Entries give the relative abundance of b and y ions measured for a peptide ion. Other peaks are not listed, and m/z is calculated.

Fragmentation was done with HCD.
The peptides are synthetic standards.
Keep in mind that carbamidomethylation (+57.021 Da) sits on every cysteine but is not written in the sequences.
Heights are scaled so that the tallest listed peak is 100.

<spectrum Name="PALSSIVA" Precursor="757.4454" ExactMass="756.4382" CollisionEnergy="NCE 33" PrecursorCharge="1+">
<MZ>169.097 189.123 282.181 369.213 456.245 476.271 569.329 589.356 668.398</MZ>
<relInt>50.8 8.5 86.4 91.5 100.0 5.1 94.9 3.4 66.1</relInt>
<annotation>"b2" "y2" "b3" "b4" "b5" "y5" "b6" "y6" "b7"</annotation>
</spectrum>

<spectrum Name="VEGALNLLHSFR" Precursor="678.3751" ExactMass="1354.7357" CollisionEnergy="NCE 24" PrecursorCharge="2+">
<MZ>175.119 229.118 286.140 322.187 357.177 409.219 443.748 470.261 500.290 535.809 546.278 564.320 584.304 628.841 659.362 697.388 772.446 810.472 886.489 947.531 999.573 1034.563 1070.611 1127.632 1181.631 1256.675</MZ>
<relInt>9.0 25.0 26.0 7.0 24.0 36.0 4.0 12.0 13.0 12.0 57.0 100.0 9.0 43.0 46.0 17.0 23.0 11.0 64.0 25.0 37.0 5.0 9.0 45.0 4.0 1.0</relInt>
<annotation>"y1" "b2" "b3" "y2" "b4" "y3" "y7(2+)" "b5" "y8(2+)" "y9(2+)" "y4" "y10(2+)" "b6" "y11(2+)" "y5" "b7" "y6" "b8" "y7" "b9" "y8" "b10" "y9" "y10" "b11" "y11"</annotation>
</spectrum>

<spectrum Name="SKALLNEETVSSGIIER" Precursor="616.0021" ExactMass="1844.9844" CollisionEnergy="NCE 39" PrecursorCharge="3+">
<MZ>175.119 216.134 287.171 294.179 304.162 378.716 400.255 417.246 493.761 513.340 530.330 587.351 627.382 674.383 756.425 761.415 860.484 885.468 961.531 986.515 1090.574</MZ>
<relInt>42.0 13.0 6.0 2.0 10.0 1.0 7.0 26.0 1.0 9.0 12.0 43.0 4.0 44.0 6.0 100.0 17.0 6.0 13.0 5.0 2.0</relInt>
<annotation>"y1" "b2" "b3" "y5(2+)" "y2" "b7(2+)" "b4" "y3" "b9(2+)" "b5" "y4" "y5" "b6" "y6" "b7" "y7" "y8" "b8" "y9" "b9" "y10"</annotation>
</spectrum>

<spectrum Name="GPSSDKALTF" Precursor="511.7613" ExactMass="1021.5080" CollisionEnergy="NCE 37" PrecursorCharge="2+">
<MZ>155.081 166.086 242.114 267.134 329.146 380.218 444.173 483.251 572.267 579.350 643.305 694.377 756.389 781.409 857.436 868.441</MZ>
<relInt>55.0 100.0 15.0 49.0 2.0 1.0 9.0 3.0 12.0 4.0 22.0 4.0 16.0 5.0 5.0 10.0</relInt>
<annotation>"b2" "y1" "b3" "y2" "b4" "y3" "b5" "y9(2+)" "b6" "y5" "b7" "y6" "b8" "y7" "b9" "y8"</annotation>
</spectrum>

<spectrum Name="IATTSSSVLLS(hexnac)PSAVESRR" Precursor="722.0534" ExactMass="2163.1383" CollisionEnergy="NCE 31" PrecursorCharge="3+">
<MZ>175.119 185.128 286.176 418.252 596.302 652.844 709.386 758.920 802.436 845.952 889.468 939.992 990.516 1026.034</MZ>
<relInt>4.0 37.0 5.0 3.0 16.0 16.0 23.0 18.0 20.0 47.0 100.0 59.0 100.0 64.0</relInt>
<annotation>"y1" "b2" "b3" "y3" "y9(2+)" "y10(2+)" "y11(2+)" "y12(2+)" "y13(2+)" "y14(2+)" "y15(2+)" "y16(2+)" "y17(2+)" "y18(2+)"</annotation>
</spectrum>

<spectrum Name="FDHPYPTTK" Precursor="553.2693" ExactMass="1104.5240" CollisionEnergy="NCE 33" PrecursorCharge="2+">
<MZ>147.113 248.160 263.103 349.208 353.692 400.162 422.222 446.261 479.735 497.214 609.324 660.278 706.377 843.436</MZ>
<relInt>38.0 20.0 3.0 6.0 4.0 50.0 34.0 80.0 10.0 3.0 16.0 21.0 100.0 3.0</relInt>
<annotation>"y1" "y2" "b2" "y3" "y6(2+)" "b3" "y7(2+)" "y4" "y8(2+)" "b4" "y5" "b5" "y6" "y7"</annotation>
</spectrum>